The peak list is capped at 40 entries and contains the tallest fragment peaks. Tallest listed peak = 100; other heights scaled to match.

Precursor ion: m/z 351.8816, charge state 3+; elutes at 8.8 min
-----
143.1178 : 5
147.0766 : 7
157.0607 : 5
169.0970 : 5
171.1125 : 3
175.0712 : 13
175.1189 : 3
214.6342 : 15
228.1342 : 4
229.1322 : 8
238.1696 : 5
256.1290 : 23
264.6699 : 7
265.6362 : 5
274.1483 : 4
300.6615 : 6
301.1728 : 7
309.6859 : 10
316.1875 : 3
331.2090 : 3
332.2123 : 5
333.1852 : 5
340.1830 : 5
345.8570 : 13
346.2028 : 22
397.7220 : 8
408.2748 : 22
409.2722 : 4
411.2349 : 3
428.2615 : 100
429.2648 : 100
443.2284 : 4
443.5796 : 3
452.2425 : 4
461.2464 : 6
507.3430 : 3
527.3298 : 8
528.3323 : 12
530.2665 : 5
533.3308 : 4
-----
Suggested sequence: K(+4)YHNVGLSK(+4) (30%)
Observed mass: 1052.623 Da
Peak annotations:
y2: 238.1696
b4-NH3++: 265.6362
b4++: 274.1483
p-NH3+++: 346.2028
y4: 408.2748
y5: 507.3430
b4-NH3: 530.2665

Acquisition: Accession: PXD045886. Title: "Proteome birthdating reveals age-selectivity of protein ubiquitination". Sampled organism(s): Homo sapiens. The study develops proteome birthdating, which barcodes proteins by their time of synthesis with NeuCode isotopic lysine labels, to measure turnover and the age distribution of ubiquitinated proteins in human cells. These two runs are vehicle (DMSO) treated replicates. The sample: treatment: vehicle (DMSO). Proteins were digested with trypsin. Which instrument and fragmentation? Orbitrap Fusion Lumos and HCD.